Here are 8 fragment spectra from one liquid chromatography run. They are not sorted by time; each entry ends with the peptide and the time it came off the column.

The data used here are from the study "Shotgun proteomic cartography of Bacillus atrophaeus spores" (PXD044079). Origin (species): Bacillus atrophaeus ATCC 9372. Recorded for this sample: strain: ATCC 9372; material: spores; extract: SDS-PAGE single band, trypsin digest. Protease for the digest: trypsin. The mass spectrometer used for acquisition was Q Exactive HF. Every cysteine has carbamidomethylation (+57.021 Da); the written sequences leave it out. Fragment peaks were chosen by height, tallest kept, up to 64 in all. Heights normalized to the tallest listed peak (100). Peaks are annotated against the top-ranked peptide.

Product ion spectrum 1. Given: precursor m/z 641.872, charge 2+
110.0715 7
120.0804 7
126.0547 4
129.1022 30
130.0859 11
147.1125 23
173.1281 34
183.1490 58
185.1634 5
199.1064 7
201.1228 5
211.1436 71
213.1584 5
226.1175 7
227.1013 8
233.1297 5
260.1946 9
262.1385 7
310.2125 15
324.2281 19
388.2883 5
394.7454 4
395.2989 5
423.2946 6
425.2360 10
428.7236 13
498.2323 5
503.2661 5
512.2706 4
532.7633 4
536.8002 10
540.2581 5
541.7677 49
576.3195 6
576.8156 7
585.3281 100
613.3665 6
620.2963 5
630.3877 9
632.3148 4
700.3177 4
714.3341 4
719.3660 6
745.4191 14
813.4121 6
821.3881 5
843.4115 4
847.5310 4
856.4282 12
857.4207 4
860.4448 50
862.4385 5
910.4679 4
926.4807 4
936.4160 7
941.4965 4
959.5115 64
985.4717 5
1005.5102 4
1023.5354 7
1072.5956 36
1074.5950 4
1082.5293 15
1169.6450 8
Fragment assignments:
y1 +K	147.1125
y2 +L	260.1946
y3 +K	388.2883
y5 +QN	630.3877
y6 +D	745.4191
y7 +D	860.4448
y8 +V	959.5115
y9 +L	1072.5956
y9++	536.8002
y10 +P	1169.6450
y10++	585.3281
b2 +LP	211.1436
b3 +L	324.2281
b4 +V	423.2946
b9	1023.5354
b9++	512.2706
y1-H2O	129.1022
y1-NH3	130.0859
y5-NH3	613.3665
y7-NH3	843.4115
y8-H2O	941.4965
y10-H2O++	576.3195
y10-NH3++	576.8156
b9-H2O++	503.2661
a2	183.1490
a4	395.2989
internal LV-CO	185.1634
internal LV	213.1584
internal PLV	310.2125
internal PLVD	425.2360
Assignment: LPLVDDQNKLK, very strong
Retention time: 57.2 min

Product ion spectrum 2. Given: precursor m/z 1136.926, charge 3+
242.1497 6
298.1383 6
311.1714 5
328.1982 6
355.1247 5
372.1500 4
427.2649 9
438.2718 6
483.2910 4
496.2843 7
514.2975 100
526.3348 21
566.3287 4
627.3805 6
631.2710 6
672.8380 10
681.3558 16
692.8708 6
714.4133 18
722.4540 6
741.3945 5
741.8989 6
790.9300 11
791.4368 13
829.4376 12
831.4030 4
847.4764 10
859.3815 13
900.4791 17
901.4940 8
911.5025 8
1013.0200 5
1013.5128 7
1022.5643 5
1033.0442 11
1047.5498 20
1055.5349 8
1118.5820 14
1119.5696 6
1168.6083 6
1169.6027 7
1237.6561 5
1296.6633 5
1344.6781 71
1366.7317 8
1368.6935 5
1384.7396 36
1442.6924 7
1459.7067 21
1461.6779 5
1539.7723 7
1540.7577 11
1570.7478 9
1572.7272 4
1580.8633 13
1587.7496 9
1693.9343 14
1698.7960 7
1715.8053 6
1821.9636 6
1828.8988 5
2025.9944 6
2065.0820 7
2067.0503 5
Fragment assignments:
y6	514.2975
y7 +L	627.3805
y8 +S	714.4133
y9 +D	829.4376
y10 +A	900.4791
y11 +F	1047.5498
y12 +A	1118.5820
y14 +PE	1344.6781
y14++	672.8380
y15 +D	1459.7067
y16 +Q	1587.7496
y17 +Q	1715.8053
y18 +I	1828.8988
y20++ +PV	1013.0200
b3 +AKQ	328.1982
b4 +V	427.2649
b5 +V	526.3348
b7 +PV	722.4540
b9 +HY	1022.5643
b11 +NT	1237.6561
b12 +F	1384.7396
b12++	692.8708
b13++ +P	741.3945
b14 +V	1580.8633
b14++	790.9300
b15 +I	1693.9343
b15++	847.4764
b16++ +Q	911.5025
b18 +QD	2065.0820
b18++	1033.0442
y15-NH3	1442.6924
y16-NH3	1570.7478
y17-NH3	1698.7960
b3-NH3	311.1714
b12-H2O	1366.7317
internal IQ	242.1497
internal PEA	298.1383
internal QQD	372.1500
internal PVIQ	438.2718
internal PVIQQ	566.3287
internal PEAFAD	631.2710
internal PVIQQD	681.3558
b13++ M+1	741.8989
b14++ M+1	791.4368
y20++ M+1	1013.5128
Assignment: AKQVVPVHYNTFPVIQQDPEAFADSLPGGVGK, very strong
Retention time: 106.4 min

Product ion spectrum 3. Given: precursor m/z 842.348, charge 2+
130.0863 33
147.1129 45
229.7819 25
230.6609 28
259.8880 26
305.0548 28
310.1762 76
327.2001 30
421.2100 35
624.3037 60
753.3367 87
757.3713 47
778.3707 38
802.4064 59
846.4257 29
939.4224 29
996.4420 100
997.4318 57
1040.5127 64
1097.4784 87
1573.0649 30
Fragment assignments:
y1 +K	147.1129
y2 +Y	310.1762
y5 +NAE	624.3037
y6 +E	753.3367
y7 +W	939.4224
y8 +G	996.4420
y1-NH3	130.0863
y3-H2O	421.2100
Assignment: EGGNNDTGWENAEYK, very strong
Retention time: 55.0 min

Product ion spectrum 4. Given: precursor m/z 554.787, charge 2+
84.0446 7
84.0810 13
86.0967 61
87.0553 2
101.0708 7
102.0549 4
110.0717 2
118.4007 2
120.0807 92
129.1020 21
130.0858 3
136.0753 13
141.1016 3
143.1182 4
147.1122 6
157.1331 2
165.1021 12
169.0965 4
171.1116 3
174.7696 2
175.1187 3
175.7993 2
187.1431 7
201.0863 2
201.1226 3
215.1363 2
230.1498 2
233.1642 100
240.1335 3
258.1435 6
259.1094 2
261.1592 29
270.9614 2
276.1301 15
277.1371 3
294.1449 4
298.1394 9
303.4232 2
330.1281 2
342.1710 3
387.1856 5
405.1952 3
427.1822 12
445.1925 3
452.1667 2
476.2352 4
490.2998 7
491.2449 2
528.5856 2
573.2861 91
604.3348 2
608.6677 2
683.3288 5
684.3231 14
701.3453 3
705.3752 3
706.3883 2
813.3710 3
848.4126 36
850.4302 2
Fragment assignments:
y1 +K	147.1122
y3 +EE	405.1952
y4 +A	476.2352
y5 +P	573.2861
y6 +Q	701.3453
y7 +F	848.4126
b2 +FI	261.1592
y1-H2O	129.1020
y1-NH3	130.0858
y2-H2O	258.1435
y3-H2O	387.1856
y6-H2O	683.3288
y6-NH3	684.3231
y6-H2O++	342.1710
a2	233.1642
internal PA-CO	141.1016
internal PA	169.0965
internal AE	201.0863
internal PAE	298.1394
internal AEE	330.1281
internal PAEE	427.1822
immonium E-H2O	84.0446
immonium K-NH3	84.0810
immonium L/I	86.0967
immonium Q	101.0708
immonium E	102.0549
immonium F	120.0807
Assignment: FIFQPAEEK, very strong
Retention time: 73.7 min

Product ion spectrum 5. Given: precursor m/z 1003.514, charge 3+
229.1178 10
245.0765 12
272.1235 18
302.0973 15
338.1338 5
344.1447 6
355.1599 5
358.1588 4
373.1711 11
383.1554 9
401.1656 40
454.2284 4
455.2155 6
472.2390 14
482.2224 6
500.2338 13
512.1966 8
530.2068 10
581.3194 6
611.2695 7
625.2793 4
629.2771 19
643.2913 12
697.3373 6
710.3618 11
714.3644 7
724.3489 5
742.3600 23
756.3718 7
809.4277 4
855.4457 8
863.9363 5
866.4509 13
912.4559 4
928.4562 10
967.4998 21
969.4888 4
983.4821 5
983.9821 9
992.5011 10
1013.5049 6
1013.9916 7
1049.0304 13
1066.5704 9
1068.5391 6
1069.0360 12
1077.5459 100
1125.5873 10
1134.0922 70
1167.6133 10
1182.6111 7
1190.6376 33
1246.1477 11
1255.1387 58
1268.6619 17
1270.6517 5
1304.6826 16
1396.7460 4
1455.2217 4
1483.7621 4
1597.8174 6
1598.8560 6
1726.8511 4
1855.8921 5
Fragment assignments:
y4	581.3194
y5 +E	710.3618
y6 +V	809.4277
y7 +G	866.4509
y8 +T	967.4998
y9 +V	1066.5704
y10 +T	1167.6133
y11 +T	1268.6619
y12 +K	1396.7460
y14 +NS	1597.8174
y15 +E	1726.8511
y15++	863.9363
y16 +E	1855.8921
y16++	928.4562
y17++ +Q	992.5011
y18++ +L	1049.0304
y19++ +G	1077.5459
y20++ +I	1134.0922
y21++ +I	1190.6376
y22++ +E	1255.1387
y23++ +V	1304.6826
y26++ +GDE	1455.2217
b3 +VGD	272.1235
b4 +E	401.1656
b5 +V	500.2338
b6 +E	629.2771
b7 +I	742.3600
b8 +I	855.4457
b9 +G	912.4559
y17-H2O++	983.4821
y17-NH3++	983.9821
y19-H2O++	1068.5391
y19-NH3++	1069.0360
y20-NH3++	1125.5873
y22-H2O++	1246.1477
b4-H2O	383.1554
b5-H2O	482.2224
b6-H2O	611.2695
b7-H2O	724.3489
a4	373.1711
a5	472.2390
a7	714.3644
internal EV	229.1178
internal DE	245.0765
internal GDE	302.0973
internal DEV	344.1447
internal EVE	358.1588
Assignment: VGDEVEIIGLQEENSKTTVTGVEMFRK, very strong
Retention time: 98.4 min

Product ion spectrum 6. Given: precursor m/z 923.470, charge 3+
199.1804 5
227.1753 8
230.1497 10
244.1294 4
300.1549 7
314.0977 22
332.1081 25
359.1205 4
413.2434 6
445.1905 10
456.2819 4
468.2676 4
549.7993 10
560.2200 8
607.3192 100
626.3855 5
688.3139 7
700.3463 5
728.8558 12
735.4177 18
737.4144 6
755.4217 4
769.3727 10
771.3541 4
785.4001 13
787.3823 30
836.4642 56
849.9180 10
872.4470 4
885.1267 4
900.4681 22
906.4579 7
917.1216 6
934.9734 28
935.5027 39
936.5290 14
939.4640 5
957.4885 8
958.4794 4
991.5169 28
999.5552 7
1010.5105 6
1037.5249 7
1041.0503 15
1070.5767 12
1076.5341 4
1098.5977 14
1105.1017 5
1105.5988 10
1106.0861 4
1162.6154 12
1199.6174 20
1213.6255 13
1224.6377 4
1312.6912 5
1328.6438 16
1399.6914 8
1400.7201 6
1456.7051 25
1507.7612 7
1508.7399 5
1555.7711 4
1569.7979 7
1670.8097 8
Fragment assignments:
y5	607.3192
y6 +K	735.4177
y7 +T	836.4642
y8++ +V	468.2676
y9 +Y	1098.5977
y9++	549.7993
y10 +D	1213.6255
y11 +D	1328.6438
y12 +A	1399.6914
y12++	700.3463
y13 +G	1456.7051
y13++	728.8558
y14 +L	1569.7979
y14++	785.4001
y15++ +E	849.9180
y16++ +L	906.4579
y17++ +G	934.9734
y18++ +I	991.5169
y19++ +V	1041.0503
y20++ +K	1105.1017
y21++ +D	1162.6154
y24+++ +SEI	885.1267
b3 +DSE	332.1081
b4 +I	445.1905
b5 +D	560.2200
b6 +K	688.3139
b7 +V	787.3823
b8 +I	900.4681
b9 +G	957.4885
b10 +L	1070.5767
b11 +E	1199.6174
b12 +L	1312.6912
b15 +GAD	1555.7711
b16 +D	1670.8097
b3-H2O	314.0977
b7-H2O	769.3727
internal TK	230.1497
internal DK	244.1294
internal GLE	300.1549
internal GADD	359.1205
internal IDKV	456.2819
y20++ M+1	1105.5988
Assignment: DSEIDKVIGLELGADDYVTKPFSTR, very strong
Retention time: 112.9 min

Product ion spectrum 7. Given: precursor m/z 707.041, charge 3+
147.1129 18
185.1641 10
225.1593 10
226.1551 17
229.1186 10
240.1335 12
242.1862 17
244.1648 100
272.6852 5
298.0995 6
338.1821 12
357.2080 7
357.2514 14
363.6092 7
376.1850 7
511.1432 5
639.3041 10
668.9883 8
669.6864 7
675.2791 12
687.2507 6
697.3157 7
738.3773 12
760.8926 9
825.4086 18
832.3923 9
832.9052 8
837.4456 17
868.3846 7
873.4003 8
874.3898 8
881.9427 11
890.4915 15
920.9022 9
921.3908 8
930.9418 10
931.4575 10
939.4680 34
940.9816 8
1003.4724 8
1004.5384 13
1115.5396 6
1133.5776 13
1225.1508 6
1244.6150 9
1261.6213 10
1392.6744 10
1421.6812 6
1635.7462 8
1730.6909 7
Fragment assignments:
y1 +K	147.1129
y2 +P	244.1648
y3 +L	357.2514
y8	890.4915
y9 +N	1004.5384
y10 +E	1133.5776
y11 +Q	1261.6213
y12 +M	1392.6744
y13++ +K	760.8926
y14++ +E	825.4086
y16++ +DI	939.4680
b2 +LK	242.1862
b3 +D	357.2080
b14++	832.3923
b15++ +V	881.9427
y2-H2O	226.1551
y11-NH3	1244.6150
y16-NH3++	930.9418
b2-NH3	225.1593
internal DI	229.1186
internal FEV	376.1850
Assignment: LKDIEKMQENGTFEVLPK, very strong
Retention time: 74.6 min

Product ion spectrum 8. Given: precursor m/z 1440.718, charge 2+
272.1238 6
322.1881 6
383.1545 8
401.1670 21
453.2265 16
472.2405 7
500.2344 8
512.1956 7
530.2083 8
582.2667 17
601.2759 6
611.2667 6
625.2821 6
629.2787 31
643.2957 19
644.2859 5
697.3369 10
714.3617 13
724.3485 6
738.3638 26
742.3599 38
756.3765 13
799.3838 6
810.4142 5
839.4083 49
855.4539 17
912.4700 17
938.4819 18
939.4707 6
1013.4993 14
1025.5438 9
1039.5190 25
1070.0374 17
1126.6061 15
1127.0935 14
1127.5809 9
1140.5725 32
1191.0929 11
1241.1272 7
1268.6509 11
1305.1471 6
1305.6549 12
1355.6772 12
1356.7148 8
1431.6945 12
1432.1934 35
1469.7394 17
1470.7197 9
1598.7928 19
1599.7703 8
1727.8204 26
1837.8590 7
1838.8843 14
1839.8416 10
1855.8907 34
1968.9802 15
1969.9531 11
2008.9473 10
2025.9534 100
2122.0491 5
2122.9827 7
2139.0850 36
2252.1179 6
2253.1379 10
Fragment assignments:
y2 +FR	322.1881
y3 +M	453.2265
y4 +E	582.2667
y6 +GV	738.3638
y7 +T	839.4083
y8 +V	938.4819
y9 +T	1039.5190
y10 +T	1140.5725
y11 +K	1268.6509
y12 +S	1355.6772
y13 +N	1469.7394
y14 +E	1598.7928
y15 +E	1727.8204
y16 +Q	1855.8907
y17 +L	1968.9802
y18 +G	2025.9534
y18++	1013.4993
y19 +I	2139.0850
y19++	1070.0374
y20 +I	2252.1179
y21++ +E	1191.0929
y23++ +EV	1305.1471
b3 +VGD	272.1238
b4 +E	401.1670
b5 +V	500.2344
b6 +E	629.2787
b7 +I	742.3599
b8 +I	855.4539
b9 +G	912.4700
b10 +L	1025.5438
y16-H2O	1837.8590
y16-NH3	1838.8843
y18-NH3	2008.9473
y19-NH3	2122.0491
b4-H2O	383.1545
b6-H2O	611.2667
b7-H2O	724.3485
a5	472.2405
a7	714.3617
parent-H2O++	1431.6945
parent-NH3++	1432.1934
y23++ M+1	1305.6549
y20 M+1	2253.1379
Assignment: VGDEVEIIGLQEENSKTTVTGVEMFR, very strong
Retention time: 108.4 min